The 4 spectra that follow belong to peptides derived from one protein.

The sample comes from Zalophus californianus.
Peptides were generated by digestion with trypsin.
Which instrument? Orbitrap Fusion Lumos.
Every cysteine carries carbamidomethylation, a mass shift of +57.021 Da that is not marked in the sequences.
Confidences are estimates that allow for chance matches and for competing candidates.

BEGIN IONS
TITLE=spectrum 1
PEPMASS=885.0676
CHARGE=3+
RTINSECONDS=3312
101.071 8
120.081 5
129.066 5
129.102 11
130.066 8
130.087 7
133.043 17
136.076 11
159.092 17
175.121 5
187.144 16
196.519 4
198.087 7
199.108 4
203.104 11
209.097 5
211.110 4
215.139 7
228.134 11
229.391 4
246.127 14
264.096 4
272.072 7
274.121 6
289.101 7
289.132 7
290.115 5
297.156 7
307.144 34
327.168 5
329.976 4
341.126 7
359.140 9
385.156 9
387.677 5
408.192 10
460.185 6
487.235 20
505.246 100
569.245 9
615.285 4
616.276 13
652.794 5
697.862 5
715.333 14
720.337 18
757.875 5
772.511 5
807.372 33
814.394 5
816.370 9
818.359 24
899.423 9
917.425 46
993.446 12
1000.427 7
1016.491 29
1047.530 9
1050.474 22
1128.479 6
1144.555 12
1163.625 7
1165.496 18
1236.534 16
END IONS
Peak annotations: y2 (307.144) | y3 (408.192) | y4 (505.246) | y6 (720.337) | y7 (807.372) | y8 (993.446) | y9 (1050.474) | y10 (1165.496) | y11 (1236.534) | b2 (203.104) | b8 (818.359) | b9 (917.425) | b10 (1016.491) | b11 (1144.555) | b12(2+) (652.794) | y1-18 (129.102) | y1-17 (130.087) | y2-18 (289.132) | y2-17 (290.115) | y4-18 (487.235) | y5-17 (616.276) | b9-18 (899.423) | internal-PT (199.108) | internal-VQ (228.134) | internal-CL-28 (246.127) | internal-CL (274.121) | internal-QPT (327.168) | internal-PTC-18 (341.126) | internal-PTC (359.140) | internal-CLAD (460.185) | immonium Q (101.071) | immonium C(cam) (133.043) | immonium W (159.092)
Peptide matches:
* TTGGKDEEVVQCLADGWSSQPTCK (firm, 99%)

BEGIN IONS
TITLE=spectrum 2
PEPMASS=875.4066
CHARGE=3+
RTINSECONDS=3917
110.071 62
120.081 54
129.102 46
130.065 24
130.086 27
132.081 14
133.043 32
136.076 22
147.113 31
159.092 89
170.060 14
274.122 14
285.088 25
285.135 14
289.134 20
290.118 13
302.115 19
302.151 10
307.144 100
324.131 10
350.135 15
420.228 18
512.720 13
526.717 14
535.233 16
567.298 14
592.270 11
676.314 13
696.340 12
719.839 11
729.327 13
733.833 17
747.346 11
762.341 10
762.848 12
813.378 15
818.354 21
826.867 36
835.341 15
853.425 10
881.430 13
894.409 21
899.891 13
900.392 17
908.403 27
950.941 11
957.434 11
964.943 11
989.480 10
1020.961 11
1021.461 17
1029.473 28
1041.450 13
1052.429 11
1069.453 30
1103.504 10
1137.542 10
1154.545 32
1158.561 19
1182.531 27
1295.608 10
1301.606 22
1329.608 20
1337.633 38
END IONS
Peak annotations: y1 (147.113) | y2 (307.144) | y3 (420.228) | y4 (567.298) | y5 (696.340) | y9 (1158.561) | y10 (1295.608) | y19(3+) (813.378) | b2 (302.115) | b6 (835.341) | b8 (1069.453) | b8(2+) (535.233) | b9 (1182.531) | b10 (1329.608) | b11(2+) (733.833) | b12(2+) (762.341) | b13(2+) (826.867) | b14(2+) (908.403) | b15(2+) (964.943) | b16(2+) (1029.473) | y1-18 (129.102) | y1-17 (130.086) | y2-18 (289.134) | y2-17 (290.118) | b8-17 (1052.429) | b8-17(2+) (526.717) | b13-17(2+) (818.354) | b14-17(2+) (899.891) | b16-17(2+) (1020.961) | a2 (274.122) | a9 (1154.545) | a10 (1301.606) | internal-FH (285.135) | internal-HGE (324.131) | internal-GEY (350.135) | immonium H (110.071) | immonium F (120.081) | immonium C(cam) (133.043) | immonium Y (136.076) | immonium W (159.092) | b12(2+) isotope (762.848) | b14-17(2+) isotope (900.392) | b16-17(2+) isotope (1021.461)
Peptide matches:
* WDFDDRPHIFHGEYIEFLCK (firm, 99%)

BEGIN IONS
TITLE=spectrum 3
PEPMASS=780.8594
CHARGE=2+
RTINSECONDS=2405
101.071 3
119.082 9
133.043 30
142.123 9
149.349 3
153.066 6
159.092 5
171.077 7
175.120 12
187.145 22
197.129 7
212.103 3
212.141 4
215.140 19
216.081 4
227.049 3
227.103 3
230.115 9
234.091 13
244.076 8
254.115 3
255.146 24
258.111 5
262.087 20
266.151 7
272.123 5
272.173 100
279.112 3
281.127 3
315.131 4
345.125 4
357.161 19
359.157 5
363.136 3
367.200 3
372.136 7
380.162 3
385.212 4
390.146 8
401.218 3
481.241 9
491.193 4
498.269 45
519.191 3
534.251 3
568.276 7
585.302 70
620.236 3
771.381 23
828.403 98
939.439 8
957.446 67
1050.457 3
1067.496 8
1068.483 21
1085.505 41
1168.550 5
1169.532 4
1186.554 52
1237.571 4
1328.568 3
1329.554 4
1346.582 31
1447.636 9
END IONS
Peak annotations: y1 (175.120) | y2 (272.173) | y3 (401.218) | y4 (498.269) | y5 (585.302) | y6 (771.381) | y7 (828.403) | y8 (957.446) | y9 (1085.505) | y10 (1186.554) | y11 (1346.582) | y12 (1447.636) | b2 (215.140) | y2-17 (255.146) | y4-17 (481.241) | y5-17 (568.276) | y8-18 (939.439) | y9-18 (1067.496) | y9-17 (1068.483) | y9-18(2+) (534.251) | y10-18 (1168.550) | y10-17 (1169.532) | y11-18 (1328.568) | y11-17 (1329.554) | b2-18 (197.129) | b3-18 (357.161) | a2 (187.145) | internal-TQ-18 (212.103) | internal-PE (227.103) | internal-TQ (230.115) | internal-TC-28 (234.091) | internal-TC-18 (244.076) | internal-QE (258.111) | internal-TC (262.087) | internal-QEG (315.131) | internal-TCT-18 (345.125) | internal-TQE (359.157) | internal-TCT (363.136) | internal-CTQ-18 (372.136) | internal-CTQ (390.146) | internal-TCTQ (491.193) | internal-CTQE (519.191) | immonium Q (101.071) | immonium C(cam) (133.043) | immonium W (159.092)
Peptide matches:
* ITCTQEGWSPEPR (firm, 99%)

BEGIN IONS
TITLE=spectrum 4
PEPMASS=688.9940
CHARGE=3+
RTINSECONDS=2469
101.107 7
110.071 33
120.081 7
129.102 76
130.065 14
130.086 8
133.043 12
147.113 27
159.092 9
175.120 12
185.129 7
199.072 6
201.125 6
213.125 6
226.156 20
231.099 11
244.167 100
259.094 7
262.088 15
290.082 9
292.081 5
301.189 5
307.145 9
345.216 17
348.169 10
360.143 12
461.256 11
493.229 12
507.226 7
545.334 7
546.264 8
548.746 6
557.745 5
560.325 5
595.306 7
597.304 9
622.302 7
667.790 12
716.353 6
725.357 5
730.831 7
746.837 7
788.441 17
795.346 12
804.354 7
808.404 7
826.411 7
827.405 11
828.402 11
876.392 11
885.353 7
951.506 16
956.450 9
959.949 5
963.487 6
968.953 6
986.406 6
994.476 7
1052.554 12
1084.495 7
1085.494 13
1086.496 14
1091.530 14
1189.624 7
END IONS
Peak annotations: y1 (147.113) | y2 (244.167) | y3 (345.216) | y5 (545.334) | y7 (788.441) | y8 (951.506) | y9 (1052.554) | y10 (1189.624) | y10(2+) (595.306) | y16(2+) (968.953) | b6 (716.353) | b7 (876.392) | b8(2+) (507.226) | b9(2+) (557.745) | b11(2+) (667.790) | b13(2+) (804.354) | b16(2+) (959.949) | y1-18 (129.102) | y1-17 (130.086) | y2-18 (226.156) | y12-18(2+) (730.831) | b2-17 (213.125) | b9-18(2+) (548.746) | b13-18(2+) (795.346) | a1 (101.107) | internal-SL (201.125) | internal-TE (231.099) | internal-EE (259.094) | internal-EC-28 (262.088) | internal-EC (290.082) | internal-TEE (360.143) | immonium H (110.071) | immonium C(cam) (133.043) | immonium W (159.092)
Peptide matches:
* KTEEVECHTYGWSLTPK (firm, 99%)

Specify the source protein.
Coagulation factor XIII B chain isoform X1 (F13B, A0A6J2EMU4).

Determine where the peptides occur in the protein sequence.
ITCTQEGWSPEPR (74-86), TTGGKDEEVVQCLADGWSSQPTCK (124-147), KTEEVECHTYGWSLTPK (191-207), WDFDDRPHIFHGEYIEFLCK (597-616).

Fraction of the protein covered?
Together they cover 74 out of 689 residues (11%).